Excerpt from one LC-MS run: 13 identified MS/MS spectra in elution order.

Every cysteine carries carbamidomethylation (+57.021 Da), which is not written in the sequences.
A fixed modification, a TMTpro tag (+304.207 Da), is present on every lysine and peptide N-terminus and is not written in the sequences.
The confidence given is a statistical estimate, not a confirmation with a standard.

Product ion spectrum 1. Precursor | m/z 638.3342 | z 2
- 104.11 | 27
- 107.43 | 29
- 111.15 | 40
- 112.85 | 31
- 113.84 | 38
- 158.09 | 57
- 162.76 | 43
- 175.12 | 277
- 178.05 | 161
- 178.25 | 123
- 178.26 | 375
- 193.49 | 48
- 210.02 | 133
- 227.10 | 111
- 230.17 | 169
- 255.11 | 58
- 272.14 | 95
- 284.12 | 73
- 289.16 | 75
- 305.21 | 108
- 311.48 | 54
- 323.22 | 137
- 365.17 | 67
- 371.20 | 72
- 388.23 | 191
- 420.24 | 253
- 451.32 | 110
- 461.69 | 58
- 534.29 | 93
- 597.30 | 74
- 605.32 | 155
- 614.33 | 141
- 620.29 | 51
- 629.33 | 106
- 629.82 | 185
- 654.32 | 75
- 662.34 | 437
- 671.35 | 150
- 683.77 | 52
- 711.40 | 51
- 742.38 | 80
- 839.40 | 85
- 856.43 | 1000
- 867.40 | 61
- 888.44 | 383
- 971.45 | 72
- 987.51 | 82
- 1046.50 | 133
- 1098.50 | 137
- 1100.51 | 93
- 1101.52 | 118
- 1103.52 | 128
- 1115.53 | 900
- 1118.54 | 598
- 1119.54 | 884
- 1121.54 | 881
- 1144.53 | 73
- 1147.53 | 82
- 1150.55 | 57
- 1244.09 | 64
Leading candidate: DNAGPEVNR, probability 0.99
Order taken from the database: P5-E6
Ions assigned: 158.09: y1-NH3, 175.12: y1, 272.14: y2-NH3, 284.12: internal GPE, 289.16: y2, 305.21: cleaved tag, 371.20: y3-NH3, 388.23: y3, 420.24: b1, 534.29: b2, 597.30: y5-NH3, 605.32: b3, 614.33: y5, 629.33: precursor-H2O++, 629.82: precursor-NH3++, 654.32: y6-NH3, 662.34: b4, 671.35: y6, 742.38: y7, 839.40: y8-NH3, 856.43: y8, 888.44: b6, 987.51: b7

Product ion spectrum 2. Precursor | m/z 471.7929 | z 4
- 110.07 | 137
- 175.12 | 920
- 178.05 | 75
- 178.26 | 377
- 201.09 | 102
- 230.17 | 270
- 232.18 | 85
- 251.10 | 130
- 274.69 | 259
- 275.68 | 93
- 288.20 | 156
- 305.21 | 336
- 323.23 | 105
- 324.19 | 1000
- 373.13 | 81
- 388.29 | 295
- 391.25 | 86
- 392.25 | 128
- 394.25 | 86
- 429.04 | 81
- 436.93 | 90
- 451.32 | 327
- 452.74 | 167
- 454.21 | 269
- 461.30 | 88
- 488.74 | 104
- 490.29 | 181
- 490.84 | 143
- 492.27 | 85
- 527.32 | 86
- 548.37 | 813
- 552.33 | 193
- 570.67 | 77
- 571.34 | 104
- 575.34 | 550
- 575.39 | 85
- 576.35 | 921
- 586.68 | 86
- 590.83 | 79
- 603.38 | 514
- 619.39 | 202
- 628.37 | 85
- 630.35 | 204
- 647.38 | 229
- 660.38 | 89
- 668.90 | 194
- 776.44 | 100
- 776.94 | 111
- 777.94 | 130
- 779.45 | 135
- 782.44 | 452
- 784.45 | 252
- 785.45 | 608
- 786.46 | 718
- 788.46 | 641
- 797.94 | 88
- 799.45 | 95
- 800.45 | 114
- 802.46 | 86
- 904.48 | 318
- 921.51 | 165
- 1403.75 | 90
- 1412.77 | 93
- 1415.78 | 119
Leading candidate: RADAGEKPK, probability 0.99
Order taken from the database: R1-D3, A4-E6
Ions assigned: 274.69: y2++, 305.21: cleaved tag, 324.19: b3++, 373.13: internal DAGE, 451.32: y1, 452.74: b6++, 490.84: y3++, 548.37: y2, 619.39: y6++, 630.35: b3-NH3, 647.38: b3, 660.38: b7-NH3++, 668.90: b7++, 904.48: b6

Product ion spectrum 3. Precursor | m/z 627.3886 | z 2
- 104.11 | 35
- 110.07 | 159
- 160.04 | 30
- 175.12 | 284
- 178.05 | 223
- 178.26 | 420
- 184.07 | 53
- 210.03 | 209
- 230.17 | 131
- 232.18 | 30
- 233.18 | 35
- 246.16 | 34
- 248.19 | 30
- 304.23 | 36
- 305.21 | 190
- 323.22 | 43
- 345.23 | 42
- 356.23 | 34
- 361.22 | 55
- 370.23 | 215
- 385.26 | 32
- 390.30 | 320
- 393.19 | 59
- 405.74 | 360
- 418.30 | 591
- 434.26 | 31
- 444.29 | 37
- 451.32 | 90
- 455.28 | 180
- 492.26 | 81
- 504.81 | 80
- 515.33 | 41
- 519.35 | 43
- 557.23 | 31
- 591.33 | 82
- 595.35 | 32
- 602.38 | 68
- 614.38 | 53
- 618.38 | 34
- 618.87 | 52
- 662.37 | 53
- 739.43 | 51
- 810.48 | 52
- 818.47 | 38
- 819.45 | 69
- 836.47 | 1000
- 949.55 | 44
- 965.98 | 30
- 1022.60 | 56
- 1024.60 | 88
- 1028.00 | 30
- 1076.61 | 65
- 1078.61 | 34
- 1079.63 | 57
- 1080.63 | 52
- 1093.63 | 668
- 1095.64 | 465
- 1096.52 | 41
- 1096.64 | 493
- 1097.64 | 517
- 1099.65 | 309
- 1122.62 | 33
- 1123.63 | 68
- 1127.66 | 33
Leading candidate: IPSHAVVAR, probability 0.99
Order taken from the database: P2-S3
Ions assigned: 110.07: immonium H, 175.12: y1, 246.16: y2, 305.21: cleaved tag, 345.23: y3, 361.22: b4-H2O++, 370.23: b4++, 390.30: a1, 393.19: internal PSHA, 405.74: b5++, 418.30: b1, 444.29: y4, 455.28: b6++, 492.26: internal PSHAV, 504.81: b7++, 515.33: y5, 591.33: internal PSHAVV, 602.38: b3, 618.38: precursor-H2O++, 618.87: precursor-NH3++, 810.48: b5, 818.47: y8-H2O, 819.45: y8-NH3, 836.47: y8

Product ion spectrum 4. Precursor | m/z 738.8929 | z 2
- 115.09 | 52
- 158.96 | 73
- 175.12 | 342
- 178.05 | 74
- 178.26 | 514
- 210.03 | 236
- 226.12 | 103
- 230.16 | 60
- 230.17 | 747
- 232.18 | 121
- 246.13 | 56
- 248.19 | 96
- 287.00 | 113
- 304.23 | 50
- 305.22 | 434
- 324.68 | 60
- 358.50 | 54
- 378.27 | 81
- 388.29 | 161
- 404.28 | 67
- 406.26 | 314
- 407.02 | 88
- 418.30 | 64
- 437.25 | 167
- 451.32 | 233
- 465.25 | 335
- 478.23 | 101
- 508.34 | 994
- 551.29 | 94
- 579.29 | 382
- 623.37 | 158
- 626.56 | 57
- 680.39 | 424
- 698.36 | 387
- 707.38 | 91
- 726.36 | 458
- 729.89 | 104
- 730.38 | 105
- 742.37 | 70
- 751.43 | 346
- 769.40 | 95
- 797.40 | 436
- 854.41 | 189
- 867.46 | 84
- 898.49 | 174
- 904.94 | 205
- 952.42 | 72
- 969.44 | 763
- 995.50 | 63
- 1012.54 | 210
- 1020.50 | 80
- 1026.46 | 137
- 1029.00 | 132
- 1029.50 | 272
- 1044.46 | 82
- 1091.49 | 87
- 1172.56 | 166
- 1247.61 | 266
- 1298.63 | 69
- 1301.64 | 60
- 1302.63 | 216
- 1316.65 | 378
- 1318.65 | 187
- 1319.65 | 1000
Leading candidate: CNFAGDGK, probability 0.99
Order taken from the database: none
Ions assigned: 305.22: cleaved tag, 437.25: a1, 451.32: y1, 465.25: b1, 508.34: y2, 551.29: a2, 579.29: b2, 623.37: y3, 680.39: y4, 698.36: a3, 726.36: b3, 729.89: precursor-H2O++, 730.38: precursor-NH3++, 751.43: y5, 769.40: a4, 797.40: b4, 854.41: b5, 898.49: y6, 952.42: b6-NH3, 969.44: b6, 995.50: y7-NH3, 1012.54: y7, 1026.46: b7

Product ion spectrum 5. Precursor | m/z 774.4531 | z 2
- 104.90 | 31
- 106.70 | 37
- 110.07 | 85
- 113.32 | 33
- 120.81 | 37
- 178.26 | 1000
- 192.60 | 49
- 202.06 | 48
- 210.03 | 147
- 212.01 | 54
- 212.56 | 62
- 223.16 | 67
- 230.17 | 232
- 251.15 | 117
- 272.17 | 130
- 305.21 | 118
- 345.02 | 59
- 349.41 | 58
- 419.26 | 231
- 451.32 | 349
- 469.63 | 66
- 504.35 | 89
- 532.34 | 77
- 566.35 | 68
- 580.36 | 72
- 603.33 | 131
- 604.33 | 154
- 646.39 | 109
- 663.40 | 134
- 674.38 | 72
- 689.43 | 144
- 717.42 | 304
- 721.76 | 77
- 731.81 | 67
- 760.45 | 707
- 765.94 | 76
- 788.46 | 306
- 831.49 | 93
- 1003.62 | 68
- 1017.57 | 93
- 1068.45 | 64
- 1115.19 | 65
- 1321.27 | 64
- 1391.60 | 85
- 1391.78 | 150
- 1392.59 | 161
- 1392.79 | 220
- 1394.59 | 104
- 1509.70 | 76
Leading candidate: NLGGAAPPDK, probability 0.99
Order taken from the database: none
Ions assigned: 305.21: cleaved tag, 419.26: b1, 451.32: y1, 504.35: a2, 532.34: b2, 566.35: y2, 646.39: b4, 663.40: y3, 689.43: a5, 717.42: b5, 760.45: y4, 765.94: precursor-NH3++, 788.46: b6, 831.49: y5

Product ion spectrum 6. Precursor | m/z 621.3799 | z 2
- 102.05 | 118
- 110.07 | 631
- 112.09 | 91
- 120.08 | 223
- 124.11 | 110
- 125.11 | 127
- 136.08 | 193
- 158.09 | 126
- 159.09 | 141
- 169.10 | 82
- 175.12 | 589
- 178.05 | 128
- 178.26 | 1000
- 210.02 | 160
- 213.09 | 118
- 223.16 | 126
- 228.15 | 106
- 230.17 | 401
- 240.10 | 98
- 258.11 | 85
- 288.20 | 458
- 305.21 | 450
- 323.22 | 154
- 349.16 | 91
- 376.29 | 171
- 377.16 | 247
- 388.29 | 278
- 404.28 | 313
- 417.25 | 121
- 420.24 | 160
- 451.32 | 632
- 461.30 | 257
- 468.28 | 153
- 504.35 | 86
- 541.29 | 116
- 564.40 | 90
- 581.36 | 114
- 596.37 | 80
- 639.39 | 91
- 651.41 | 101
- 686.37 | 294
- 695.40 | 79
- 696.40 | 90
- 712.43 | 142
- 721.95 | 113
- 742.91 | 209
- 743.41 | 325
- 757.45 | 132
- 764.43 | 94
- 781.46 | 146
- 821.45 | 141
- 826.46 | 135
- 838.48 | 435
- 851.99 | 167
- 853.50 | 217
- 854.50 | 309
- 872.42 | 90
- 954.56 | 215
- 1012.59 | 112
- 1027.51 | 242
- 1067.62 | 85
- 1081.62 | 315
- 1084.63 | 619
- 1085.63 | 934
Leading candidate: VGPPGLEIR, probability 0.99
Order taken from the database: P3-G5
Ions assigned: 102.05: immonium E, 112.09: immonium R-NH3, 158.09: y1-NH3, 175.12: y1, 288.20: y2, 305.21: cleaved tag, 376.29: a1, 404.28: b1, 417.25: y3, 461.30: b2, 712.43: b5, 764.43: y7-NH3, 781.46: y7, 821.45: y8-NH3, 838.48: y8, 954.56: b7

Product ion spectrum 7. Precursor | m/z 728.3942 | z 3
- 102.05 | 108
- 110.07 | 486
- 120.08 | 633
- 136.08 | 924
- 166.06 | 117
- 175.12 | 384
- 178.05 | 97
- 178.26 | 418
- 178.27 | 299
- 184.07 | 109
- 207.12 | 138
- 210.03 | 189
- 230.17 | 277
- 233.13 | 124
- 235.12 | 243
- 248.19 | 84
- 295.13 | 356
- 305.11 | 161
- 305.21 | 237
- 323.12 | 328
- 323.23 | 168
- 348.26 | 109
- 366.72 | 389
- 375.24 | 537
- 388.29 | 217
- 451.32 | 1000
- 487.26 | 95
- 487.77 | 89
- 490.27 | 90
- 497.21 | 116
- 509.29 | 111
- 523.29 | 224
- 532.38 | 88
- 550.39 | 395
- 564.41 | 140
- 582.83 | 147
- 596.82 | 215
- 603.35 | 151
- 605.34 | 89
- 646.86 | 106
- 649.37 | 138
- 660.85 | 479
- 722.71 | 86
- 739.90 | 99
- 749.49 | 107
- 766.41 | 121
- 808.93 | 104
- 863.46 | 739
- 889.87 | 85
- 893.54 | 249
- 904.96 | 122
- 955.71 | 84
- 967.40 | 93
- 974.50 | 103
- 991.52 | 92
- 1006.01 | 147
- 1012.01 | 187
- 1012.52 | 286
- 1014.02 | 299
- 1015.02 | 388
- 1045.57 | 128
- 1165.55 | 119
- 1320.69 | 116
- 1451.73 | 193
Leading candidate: RVGDGAGGAFQPYLDSLR, probability 0.90
Order taken from the database: R1-D4, G5-G8, S16-L17
Ions assigned: 120.08: immonium F, 136.08: immonium Y, 175.12: y1, 305.21: cleaved tag, 366.72: b4++, 375.24: y3, 487.26: y8-H2O++, 487.77: b8++, 490.27: y4, 523.29: b9++, 596.82: b10++, 603.35: y5, 660.85: b11++, 722.71: precursor-NH3+++, 766.41: y6, 863.46: y7, 904.96: b15++, 974.50: y8-NH3, 991.52: y8, 1045.57: b9, 1320.69: b11, 1451.73: y14

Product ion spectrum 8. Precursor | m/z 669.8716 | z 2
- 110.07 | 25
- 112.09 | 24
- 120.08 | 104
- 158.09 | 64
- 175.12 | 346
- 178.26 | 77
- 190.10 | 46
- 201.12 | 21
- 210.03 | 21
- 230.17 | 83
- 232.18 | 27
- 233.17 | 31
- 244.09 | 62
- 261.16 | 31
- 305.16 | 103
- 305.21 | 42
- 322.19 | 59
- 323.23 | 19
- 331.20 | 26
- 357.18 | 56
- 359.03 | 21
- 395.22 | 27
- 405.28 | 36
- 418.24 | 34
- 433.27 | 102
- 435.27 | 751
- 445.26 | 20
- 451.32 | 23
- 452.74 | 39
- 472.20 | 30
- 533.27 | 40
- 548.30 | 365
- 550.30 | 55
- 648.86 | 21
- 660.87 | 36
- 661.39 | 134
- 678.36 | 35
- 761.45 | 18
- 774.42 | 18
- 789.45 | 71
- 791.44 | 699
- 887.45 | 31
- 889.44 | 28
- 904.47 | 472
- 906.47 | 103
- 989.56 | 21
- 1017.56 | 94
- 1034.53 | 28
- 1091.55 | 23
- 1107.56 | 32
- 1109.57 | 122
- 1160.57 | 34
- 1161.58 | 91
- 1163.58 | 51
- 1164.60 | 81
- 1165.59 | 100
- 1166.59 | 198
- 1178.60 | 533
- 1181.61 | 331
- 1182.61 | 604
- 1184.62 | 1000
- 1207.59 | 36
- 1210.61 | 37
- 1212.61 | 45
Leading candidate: QDLQDLFR, probability 0.99
Order taken from the database: none
Ions assigned: 112.09: immonium R-NH3, 120.08: immonium F, 158.09: y1-NH3, 175.12: y1, 233.17: internal LF-CO, 244.09: internal QD, 261.16: internal LF, 305.16: y2-NH3, 305.21: cleaved tag, 322.19: y2, 357.18: internal DLQ, 405.28: a1, 418.24: y3-NH3, 433.27: b1, 435.27: y3, 472.20: internal DLQD, 533.27: y4-NH3, 548.30: b2, 550.30: y4, 660.87: precursor-H2O++, 661.39: b3, 678.36: y5, 761.45: a4, 774.42: y6-NH3, 789.45: b4, 791.44: y6, 887.45: b5-NH3, 889.44: y7-NH3, 904.47: b5, 906.47: y7, 989.56: a6, 1017.56: b6

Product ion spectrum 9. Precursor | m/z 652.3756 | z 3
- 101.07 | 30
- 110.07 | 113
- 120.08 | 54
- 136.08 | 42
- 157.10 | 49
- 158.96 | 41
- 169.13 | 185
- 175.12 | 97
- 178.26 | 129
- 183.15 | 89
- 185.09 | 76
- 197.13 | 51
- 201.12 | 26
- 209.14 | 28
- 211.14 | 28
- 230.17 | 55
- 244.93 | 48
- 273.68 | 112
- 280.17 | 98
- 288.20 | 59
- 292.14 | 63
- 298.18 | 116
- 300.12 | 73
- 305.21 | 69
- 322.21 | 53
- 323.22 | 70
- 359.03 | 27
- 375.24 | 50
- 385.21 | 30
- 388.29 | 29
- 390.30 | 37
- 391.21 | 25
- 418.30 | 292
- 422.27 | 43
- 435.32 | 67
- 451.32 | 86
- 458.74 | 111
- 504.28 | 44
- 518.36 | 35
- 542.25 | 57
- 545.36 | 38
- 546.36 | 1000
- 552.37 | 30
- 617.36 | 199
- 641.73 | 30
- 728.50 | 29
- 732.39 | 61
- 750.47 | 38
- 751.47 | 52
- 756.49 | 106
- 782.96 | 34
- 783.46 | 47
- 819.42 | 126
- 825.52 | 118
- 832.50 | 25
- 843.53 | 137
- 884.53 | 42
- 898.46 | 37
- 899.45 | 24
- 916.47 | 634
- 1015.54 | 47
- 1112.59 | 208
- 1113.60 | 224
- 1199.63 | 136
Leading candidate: LQPLSPVPSDIEISR, probability 0.99
Order taken from the database: P3-L4, I13-S14
Ions assigned: 101.07: immonium Q, 157.10: internal SP-CO, 169.13: internal PV-CO, 175.12: y1, 183.15: internal PL-CO, 185.09: internal SP, 197.13: internal PV, 201.12: internal LS, 211.14: internal PL, 280.17: internal PLS-H2O, 298.18: internal PLS, 300.12: internal PSD, 305.21: cleaved tag, 375.24: y3, 390.30: a1, 418.30: b1, 458.74: y8++, 504.28: y4, 518.36: a2, 542.25: internal PSDIE, 546.36: b2, 617.36: y5, 728.50: a4, 732.39: y6, 756.49: b4, 819.42: y7, 825.52: b5-H2O, 843.53: b5, 898.46: y8-H2O, 899.45: y8-NH3, 916.47: y8, 1015.54: y9, 1112.59: y10, 1113.60: y10 13C, 1199.63: y11

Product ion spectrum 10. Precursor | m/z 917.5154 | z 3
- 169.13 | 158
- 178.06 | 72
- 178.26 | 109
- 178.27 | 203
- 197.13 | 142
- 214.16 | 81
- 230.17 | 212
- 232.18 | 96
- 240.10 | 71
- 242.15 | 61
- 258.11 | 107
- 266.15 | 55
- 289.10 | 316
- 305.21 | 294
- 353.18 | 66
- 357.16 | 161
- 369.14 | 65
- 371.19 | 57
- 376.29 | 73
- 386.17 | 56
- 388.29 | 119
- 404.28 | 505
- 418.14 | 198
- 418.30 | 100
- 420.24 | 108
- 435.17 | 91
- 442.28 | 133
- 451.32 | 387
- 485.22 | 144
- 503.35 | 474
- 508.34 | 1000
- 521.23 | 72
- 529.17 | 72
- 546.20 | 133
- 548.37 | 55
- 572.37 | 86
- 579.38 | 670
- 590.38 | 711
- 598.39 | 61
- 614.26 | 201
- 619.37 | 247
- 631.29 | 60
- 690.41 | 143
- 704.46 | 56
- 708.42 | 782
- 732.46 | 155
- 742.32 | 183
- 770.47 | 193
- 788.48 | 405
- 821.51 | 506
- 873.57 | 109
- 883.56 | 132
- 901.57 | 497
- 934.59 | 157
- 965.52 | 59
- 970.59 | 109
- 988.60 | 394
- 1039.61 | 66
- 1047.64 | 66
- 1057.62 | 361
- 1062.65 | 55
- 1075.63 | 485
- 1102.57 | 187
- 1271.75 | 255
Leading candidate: VVSPTISSPVCQEQLIEAGK, probability 0.99
Order taken from the database: P4-T5, P9-V10, C11-E13
Ions assigned: 169.13: internal PV-CO, 197.13: internal PV, 214.16: internal QL-CO, 240.10: internal QE-H2O, 242.15: internal QL, 258.11: internal QE, 289.10: internal CQ, 305.21: cleaved tag, 353.18: internal EQL-H2O, 357.16: internal PVC, 371.19: internal EQL, 376.29: a1, 386.17: internal QEQ, 404.28: b1, 418.14: internal CQE, 451.32: y1, 485.22: internal PVCQ, 503.35: b2, 508.34: y2, 546.20: internal CQEQ, 572.37: b3-H2O, 579.38: y3, 590.38: b3, 614.26: internal PVCQE, 690.41: y4-H2O, 708.42: y4, 742.32: internal PVCQEQ, 770.47: b5-H2O, 788.48: b5, 821.51: y5, 873.57: a6, 883.56: b6-H2O, 901.57: b6, 934.59: y6, 970.59: b7-H2O, 988.60: b7, 1047.64: a8, 1057.62: b8-H2O, 1062.65: y7, 1075.63: b8, 1271.75: b10

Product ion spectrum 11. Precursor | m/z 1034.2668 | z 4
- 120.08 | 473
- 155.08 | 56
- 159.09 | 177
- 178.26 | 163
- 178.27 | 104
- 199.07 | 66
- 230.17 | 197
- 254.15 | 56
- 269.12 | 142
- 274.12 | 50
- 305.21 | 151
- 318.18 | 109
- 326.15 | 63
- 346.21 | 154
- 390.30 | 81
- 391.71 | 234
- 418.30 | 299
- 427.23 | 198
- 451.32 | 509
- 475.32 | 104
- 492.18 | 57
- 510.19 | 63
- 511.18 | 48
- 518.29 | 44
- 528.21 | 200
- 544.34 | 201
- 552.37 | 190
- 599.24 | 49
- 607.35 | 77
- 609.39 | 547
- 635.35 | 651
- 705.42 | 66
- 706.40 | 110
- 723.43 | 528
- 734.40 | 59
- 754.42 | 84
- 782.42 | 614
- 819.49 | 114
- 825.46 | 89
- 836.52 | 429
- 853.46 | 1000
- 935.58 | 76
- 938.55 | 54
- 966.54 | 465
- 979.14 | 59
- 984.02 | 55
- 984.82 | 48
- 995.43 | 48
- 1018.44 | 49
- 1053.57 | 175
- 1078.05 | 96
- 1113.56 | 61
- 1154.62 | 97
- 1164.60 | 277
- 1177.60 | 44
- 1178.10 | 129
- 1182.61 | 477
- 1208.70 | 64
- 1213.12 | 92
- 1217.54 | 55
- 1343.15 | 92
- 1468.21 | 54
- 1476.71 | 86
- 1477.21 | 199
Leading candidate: IGCFALSEPGNGSDAGAASTTAREEGDSWVLNGTK, probability 0.99
Order taken from the database: P9-D14, G16-A17, S19-T20, T21-D27, S28-W29
Ions assigned: 120.08: immonium F, 155.08: internal PG, 159.09: immonium W, 269.12: internal PGN, 274.12: internal SW, 305.21: cleaved tag, 326.15: internal PGNG, 390.30: a1, 418.30: b1, 451.32: y1, 475.32: b2, 528.21: internal PGNGSD, 552.37: y2, 607.35: a3, 609.39: y3, 635.35: b3, 705.42: y4-H2O, 706.40: y4-NH3, 723.43: y4, 754.42: a4, 782.42: b4, 819.49: y5-NH3, 825.46: a5, 836.52: y5, 853.46: b5, 935.58: y6, 938.55: a6, 966.54: b6, 984.02: y15++, 984.82: y27+++, 1053.57: b7, 1078.05: y17++, 1113.56: y18++, 1154.62: a8, 1164.60: b8-H2O, 1177.60: y20++, 1182.61: b8, 1208.70: y8, 1213.12: y21++, 1468.21: y27-NH3++, 1476.71: y27++, 1477.21: y27++ 13C

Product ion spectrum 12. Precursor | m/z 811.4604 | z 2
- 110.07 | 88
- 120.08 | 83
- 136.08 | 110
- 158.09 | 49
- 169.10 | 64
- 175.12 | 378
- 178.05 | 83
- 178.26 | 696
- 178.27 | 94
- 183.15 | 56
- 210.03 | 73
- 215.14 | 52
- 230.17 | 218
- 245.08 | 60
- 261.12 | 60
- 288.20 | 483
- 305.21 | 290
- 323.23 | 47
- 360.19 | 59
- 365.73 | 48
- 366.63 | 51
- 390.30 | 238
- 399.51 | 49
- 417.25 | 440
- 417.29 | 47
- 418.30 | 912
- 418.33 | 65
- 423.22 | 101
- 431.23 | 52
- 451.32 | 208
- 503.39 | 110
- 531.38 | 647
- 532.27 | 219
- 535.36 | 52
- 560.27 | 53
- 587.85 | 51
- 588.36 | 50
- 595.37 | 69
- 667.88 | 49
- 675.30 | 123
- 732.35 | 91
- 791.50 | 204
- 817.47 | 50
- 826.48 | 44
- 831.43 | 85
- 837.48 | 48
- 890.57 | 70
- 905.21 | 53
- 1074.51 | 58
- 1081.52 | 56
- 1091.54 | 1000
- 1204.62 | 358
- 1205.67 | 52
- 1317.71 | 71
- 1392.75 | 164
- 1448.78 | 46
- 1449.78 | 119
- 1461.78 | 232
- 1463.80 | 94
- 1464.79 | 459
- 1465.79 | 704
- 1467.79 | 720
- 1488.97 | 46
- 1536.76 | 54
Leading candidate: LLPYVAEDELR, probability 0.99
Order taken from the database: P3-Y4, A6-E7
Ions assigned: 136.08: immonium Y, 158.09: y1-NH3, 175.12: y1, 245.08: internal ED, 261.12: internal PY, 288.20: y2, 305.21: cleaved tag, 360.19: internal PYV, 390.30: a1, 417.25: y3, 418.30: b1, 431.23: internal PYVA, 503.39: a2, 531.38: b2, 532.27: y4, 560.27: internal PYVAE, 675.30: internal PYVAED, 732.35: y6, 791.50: b4, 831.43: y7, 890.57: b5, 1074.51: y9-NH3, 1091.54: y9, 1204.62: y10, 1205.67: b8

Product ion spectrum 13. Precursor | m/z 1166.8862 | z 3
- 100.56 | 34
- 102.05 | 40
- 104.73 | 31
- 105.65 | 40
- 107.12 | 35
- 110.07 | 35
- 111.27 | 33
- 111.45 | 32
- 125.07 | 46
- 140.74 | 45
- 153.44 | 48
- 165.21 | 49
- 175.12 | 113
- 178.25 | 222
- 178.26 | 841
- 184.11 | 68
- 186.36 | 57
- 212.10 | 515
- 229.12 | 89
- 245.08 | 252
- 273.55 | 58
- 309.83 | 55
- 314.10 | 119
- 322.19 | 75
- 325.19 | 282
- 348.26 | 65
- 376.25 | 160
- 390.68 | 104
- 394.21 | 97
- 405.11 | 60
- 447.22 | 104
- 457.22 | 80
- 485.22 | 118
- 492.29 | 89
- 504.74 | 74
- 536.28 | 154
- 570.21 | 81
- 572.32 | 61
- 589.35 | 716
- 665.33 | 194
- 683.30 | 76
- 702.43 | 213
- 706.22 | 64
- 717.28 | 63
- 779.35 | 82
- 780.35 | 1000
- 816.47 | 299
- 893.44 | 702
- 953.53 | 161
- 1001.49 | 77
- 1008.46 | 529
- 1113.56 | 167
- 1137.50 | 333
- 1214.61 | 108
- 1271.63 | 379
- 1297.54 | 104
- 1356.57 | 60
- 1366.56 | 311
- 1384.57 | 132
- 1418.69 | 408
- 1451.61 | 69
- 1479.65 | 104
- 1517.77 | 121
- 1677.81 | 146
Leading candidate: ACEDIDECSLPNICVFGTCHNLPGLFR, probability 0.99
Order taken from the database: P11-I13, G24-L25
Ions assigned: 102.05: immonium E, 110.07: immonium H, 175.12: y1, 184.11: internal PN-CO, 212.10: internal PN, 229.12: internal DI, 245.08: internal ED, 322.19: y2, 325.19: internal LPN, 348.26: a1, 376.25: b1, 405.11: internal CED, 485.22: internal PNIC, 492.29: y4, 536.28: b2, 572.32: y5-NH3, 589.35: y5, 665.33: b3, 702.43: y6, 780.35: b4, 816.47: y7, 893.44: b5, 953.53: y8, 1001.49: y17++, 1008.46: b6, 1113.56: y9, 1137.50: b7, 1214.61: y10, 1271.63: y11, 1297.54: b8, 1356.57: a9, 1366.56: b9-H2O, 1384.57: b9, 1418.69: y12, 1479.65: b10-H2O, 1517.77: y13, 1677.81: y14

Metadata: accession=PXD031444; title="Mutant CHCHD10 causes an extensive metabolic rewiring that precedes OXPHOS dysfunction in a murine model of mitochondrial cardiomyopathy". The specimen is from Mus musculus. Sample conditions: material: heart. Proteolysis: trypsin. Spectra from Orbitrap Fusion Lumos, fragmentation method HCD.